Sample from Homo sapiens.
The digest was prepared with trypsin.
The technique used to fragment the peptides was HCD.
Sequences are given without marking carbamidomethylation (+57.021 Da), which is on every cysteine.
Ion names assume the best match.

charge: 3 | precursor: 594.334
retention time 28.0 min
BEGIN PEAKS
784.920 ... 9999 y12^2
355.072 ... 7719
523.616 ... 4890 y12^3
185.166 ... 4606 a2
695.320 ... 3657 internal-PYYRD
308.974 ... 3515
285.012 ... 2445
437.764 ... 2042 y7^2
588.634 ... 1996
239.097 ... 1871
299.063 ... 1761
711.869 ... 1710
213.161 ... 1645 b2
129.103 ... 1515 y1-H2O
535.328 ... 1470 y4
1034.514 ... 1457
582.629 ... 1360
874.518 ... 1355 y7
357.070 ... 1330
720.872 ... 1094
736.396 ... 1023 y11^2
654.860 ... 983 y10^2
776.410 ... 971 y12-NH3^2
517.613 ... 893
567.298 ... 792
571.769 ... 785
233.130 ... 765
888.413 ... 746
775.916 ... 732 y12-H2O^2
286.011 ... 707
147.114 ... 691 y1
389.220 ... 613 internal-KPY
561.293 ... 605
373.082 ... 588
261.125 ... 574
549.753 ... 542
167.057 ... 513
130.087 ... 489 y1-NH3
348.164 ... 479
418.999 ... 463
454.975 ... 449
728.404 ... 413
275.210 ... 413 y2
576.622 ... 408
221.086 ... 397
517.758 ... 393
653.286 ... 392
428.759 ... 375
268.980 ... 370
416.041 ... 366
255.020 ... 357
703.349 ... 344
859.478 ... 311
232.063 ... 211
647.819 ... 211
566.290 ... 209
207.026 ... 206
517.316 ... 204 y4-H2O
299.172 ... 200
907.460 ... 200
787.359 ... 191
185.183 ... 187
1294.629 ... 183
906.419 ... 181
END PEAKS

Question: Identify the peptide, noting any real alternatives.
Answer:
1) IVPYYRDPNKPYKK, 99%